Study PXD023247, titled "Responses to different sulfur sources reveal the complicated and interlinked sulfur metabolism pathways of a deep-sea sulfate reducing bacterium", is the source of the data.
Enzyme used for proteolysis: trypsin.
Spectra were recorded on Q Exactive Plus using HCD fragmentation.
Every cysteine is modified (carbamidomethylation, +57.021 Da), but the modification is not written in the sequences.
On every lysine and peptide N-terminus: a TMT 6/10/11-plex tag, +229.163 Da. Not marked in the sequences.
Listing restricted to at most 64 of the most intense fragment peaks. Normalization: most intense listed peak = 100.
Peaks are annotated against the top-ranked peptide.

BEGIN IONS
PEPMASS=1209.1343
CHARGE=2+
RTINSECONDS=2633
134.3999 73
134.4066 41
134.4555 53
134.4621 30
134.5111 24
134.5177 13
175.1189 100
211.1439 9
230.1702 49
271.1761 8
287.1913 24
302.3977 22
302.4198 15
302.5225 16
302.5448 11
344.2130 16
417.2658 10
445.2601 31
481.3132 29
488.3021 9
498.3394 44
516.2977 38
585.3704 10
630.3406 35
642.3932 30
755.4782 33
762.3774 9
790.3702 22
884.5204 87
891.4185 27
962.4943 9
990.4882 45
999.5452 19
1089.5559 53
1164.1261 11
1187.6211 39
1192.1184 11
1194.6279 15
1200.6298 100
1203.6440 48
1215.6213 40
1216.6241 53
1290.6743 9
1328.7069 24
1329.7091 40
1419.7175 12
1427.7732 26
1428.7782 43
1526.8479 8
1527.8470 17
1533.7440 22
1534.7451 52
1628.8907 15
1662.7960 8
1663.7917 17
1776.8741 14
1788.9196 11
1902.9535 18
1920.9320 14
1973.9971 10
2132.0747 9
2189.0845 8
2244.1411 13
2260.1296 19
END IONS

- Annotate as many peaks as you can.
    175.1189 y1
  211.1439 int. PL
  230.1702 tag ion
  271.1761 y2-17
  287.1913 b1
  344.2130 b2
  417.2658 a3
  445.2601 b3
  481.3132 y4-17
  488.3021 a4
  498.3394 y4
  516.2977 b4
  585.3704 y5
  630.3406 b5
  642.3932 y6
  755.4782 y7
  762.3774 a6
  790.3702 b6
  884.5204 y8
  891.4185 b7
  962.4943 a8
  990.4882 b8
  999.5452 y9
  1089.5559 b9
  1215.6213 y11
  1216.6241 y11 13C
  1328.7069 y12
  1427.7732 y13
  1428.7782 y13 13C
  1526.8479 y14
  1533.7440 b13
  1662.7960 b14

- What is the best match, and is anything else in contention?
  GGTANCTVVISEDEIGSPLIR [99%]